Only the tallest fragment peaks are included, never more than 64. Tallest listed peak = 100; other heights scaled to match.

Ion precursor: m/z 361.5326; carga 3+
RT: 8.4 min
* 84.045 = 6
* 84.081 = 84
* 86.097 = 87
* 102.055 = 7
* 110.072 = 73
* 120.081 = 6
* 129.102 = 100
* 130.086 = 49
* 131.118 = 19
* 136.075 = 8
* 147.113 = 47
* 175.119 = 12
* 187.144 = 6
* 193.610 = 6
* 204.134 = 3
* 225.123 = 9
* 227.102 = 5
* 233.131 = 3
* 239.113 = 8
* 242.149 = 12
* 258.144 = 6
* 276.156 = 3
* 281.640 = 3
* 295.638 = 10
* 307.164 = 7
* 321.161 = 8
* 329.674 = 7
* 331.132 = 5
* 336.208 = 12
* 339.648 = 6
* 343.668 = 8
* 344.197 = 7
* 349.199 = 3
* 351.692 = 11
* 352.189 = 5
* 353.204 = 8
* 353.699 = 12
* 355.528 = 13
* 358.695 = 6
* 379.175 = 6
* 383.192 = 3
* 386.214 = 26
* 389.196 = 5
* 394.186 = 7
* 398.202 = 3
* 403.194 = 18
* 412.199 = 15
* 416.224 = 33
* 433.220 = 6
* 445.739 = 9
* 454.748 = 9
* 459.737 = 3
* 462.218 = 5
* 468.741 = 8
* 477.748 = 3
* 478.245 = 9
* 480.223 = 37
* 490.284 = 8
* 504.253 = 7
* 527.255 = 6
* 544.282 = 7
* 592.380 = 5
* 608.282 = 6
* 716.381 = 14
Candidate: HTKPEETLK
Match confidence: firm
Competing matches: none
PTMs: none
Elemental formula: C47H79N13O16
Calculated mass: 1081.5768 Da
Mass error: -0.7 ppm
Intensity explained: 58%
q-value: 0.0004
From protein: N-alpha-acetyltransferase 15, NatA auxiliary subunit (A0A7M7Q6R8)
Species: Nasonia vitripennis
Observed mass: 1081.576 Da
Peak labels:
129.102: y1-H2O
86.097: L/I immonium
84.081: K-NH3 immonium
110.072: H immonium
130.086: y1-NH3
147.113: y1
403.194: b7-H2O++
412.199: b7++
716.381: y6
355.528: p-H2O+++
239.113: b2
468.741: b8++
490.284: y4
102.055: E immonium
358.695: y6++
84.045: E-H2O immonium
459.737: b8-H2O++
349.199: b3-H2O

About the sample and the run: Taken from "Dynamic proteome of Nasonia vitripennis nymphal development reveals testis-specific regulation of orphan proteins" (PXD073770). The biological material was derived from Nasonia vitripennis. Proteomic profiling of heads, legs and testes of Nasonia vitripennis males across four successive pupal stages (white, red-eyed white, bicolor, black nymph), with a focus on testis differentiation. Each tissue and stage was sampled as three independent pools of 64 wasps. The digest was prepared with trypsin. The measurements were made on Q Exactive HF.